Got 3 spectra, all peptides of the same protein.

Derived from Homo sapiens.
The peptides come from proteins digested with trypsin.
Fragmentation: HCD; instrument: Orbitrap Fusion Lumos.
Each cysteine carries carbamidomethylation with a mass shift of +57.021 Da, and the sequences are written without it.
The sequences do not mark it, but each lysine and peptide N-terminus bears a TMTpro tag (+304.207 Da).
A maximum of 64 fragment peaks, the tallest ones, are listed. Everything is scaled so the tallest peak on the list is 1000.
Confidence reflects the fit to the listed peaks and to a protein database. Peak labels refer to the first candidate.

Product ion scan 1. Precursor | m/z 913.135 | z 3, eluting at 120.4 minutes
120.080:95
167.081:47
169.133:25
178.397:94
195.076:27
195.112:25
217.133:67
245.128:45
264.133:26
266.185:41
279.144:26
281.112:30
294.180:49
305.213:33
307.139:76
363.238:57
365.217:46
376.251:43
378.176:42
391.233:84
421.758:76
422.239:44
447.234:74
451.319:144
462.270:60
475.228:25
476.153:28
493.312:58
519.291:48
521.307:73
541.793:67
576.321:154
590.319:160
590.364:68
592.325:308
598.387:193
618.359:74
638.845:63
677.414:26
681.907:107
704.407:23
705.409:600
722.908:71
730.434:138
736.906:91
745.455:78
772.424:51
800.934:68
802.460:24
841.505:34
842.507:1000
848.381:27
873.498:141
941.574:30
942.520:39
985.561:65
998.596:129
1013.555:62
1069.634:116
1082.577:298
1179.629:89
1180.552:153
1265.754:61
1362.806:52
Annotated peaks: y1 +K 451.319; y2 +F 598.387; y3 +F 745.455; y4 +P 842.507; y4(2+) 421.758; y5 +V 941.574; y6 +G 998.596; y7 +A 1069.634; y9 +PV 1265.754; y10 +P 1362.806; y10(2+) 681.907; y11(2+) +P 730.434; b1 +A 376.251; b3 +TD 592.325; b4 +I 705.409; b5 +P 802.460; b6 +A 873.498; b7-98 942.520; b8-98 1013.555; b9-98 1180.552; a4 677.414; internal PP 195.112; internal PF-28 217.133; internal PF 245.128; internal PPV 294.180; internal PPVA 365.217; internal PPPV 391.233; internal PPVAG 422.239; internal PPPVA 462.270; internal PPPVAG 519.291; internal PPVAGV 521.307; Imm-F 120.080; whole tag 305.213
Suggested sequence: ATDIPAS[Phospho]AS[Phospho]PPPVAGVPFFK
Probability correct: 0.99

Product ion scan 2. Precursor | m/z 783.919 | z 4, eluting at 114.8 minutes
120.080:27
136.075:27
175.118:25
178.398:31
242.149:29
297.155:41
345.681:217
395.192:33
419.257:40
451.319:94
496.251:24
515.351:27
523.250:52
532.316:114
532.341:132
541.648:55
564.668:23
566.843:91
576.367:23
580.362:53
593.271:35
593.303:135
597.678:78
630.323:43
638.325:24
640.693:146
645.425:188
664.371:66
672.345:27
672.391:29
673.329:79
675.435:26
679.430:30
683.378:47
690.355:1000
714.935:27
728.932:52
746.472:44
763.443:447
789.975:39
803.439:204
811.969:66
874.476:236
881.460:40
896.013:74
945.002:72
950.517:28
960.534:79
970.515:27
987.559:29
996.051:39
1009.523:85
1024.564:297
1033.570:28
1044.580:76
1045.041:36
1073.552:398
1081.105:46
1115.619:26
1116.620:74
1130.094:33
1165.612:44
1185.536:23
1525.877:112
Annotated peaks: y1 +R 175.118; y4 +TGY 496.251; y5 +P 593.303; y5(2+) 297.155; y6 +P 690.355; y6(2+) 345.681; y7 +L 803.439; y8 +A 874.476; y9 +L 987.559; y10 +G 1044.580; y11 +A 1115.619; b1 +N 419.257; b2 +L 532.341; b3 +L 645.425; b7(2+) 566.843; b9(2+) +PN 672.391; b10(2+) +L 728.932; b14(2+) 945.002; b15(2+) +E 1009.523; b16(2+) +A 1045.041; b17(2+) +G 1073.552; b18(2+) +L 1130.094; b19(2+) +A 1165.612; y6-18 672.345; y6-17 673.329; b11-98 1525.877; b11-98(2+) 763.443; b12-98(2+) 811.969; b14-98(2+) 896.013; b15-98(2+) 960.534; b16-98(2+) 996.051; b17-98(2+) 1024.564; b18-98(2+) 1081.105; b19-98(2+) 1116.620; internal AGL 242.149; internal PPAE 395.192; internal PPAEAG 523.250; Imm-Y 136.075
Suggested sequence: NLLPAYRPNLS[Phospho]PPAEAGLALPPTGYR
Probability correct: 0.99

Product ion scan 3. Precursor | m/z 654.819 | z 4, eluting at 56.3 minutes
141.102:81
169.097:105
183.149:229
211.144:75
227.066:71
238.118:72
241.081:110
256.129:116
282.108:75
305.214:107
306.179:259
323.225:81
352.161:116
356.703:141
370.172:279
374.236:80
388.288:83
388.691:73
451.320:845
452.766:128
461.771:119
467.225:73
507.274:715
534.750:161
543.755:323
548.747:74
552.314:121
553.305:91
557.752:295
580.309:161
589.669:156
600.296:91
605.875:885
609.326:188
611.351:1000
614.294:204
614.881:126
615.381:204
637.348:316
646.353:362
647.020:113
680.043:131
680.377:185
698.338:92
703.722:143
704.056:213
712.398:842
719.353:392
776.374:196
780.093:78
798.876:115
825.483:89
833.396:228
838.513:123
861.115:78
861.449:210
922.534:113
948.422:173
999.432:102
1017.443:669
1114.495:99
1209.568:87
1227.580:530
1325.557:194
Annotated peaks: y1 +K 451.320; y2 +C 611.351; y2(2+) 306.179; y3 +T 712.398; y3(2+) 356.703; y4 +L 825.483; y5 +P 922.534; y5(2+) 461.771; y10(2+) 646.353; b2 +SD 507.274; b4 +PD 719.353; b5 +G 776.374; b6 +G 833.396; b7 +D 948.422; b10 +S[Phospho]PL 1325.557; y5-18(2+) 452.766; y8-18(2+) 553.305; y10-18(2+) 637.348; b8-98 1017.443; b9-98 1114.495; b10-98 1227.580; internal PA-28 141.102; internal PA 169.097; internal PL-28 183.149; internal PL 211.144; internal PAS-18 238.118; internal PAS 256.129; internal PASGG 370.172; internal PASGGP 467.225; whole tag 305.214
Suggested sequence: SDPDGGDS[Phospho]PLPASGGPLTCK
Probability correct: 0.99

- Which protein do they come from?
  Zinc finger protein 687 (ZNF687, Q8N1G0).

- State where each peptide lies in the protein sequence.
  ATDIPASASPPPVAGVPFFK (245-264), NLLPAYRPNLSPPAEAGLALPPTGYR (509-534), SDPDGGDSPLPASGGPLTCK (1184-1203).

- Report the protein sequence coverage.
  5% of the sequence (66 out of 1237 residues).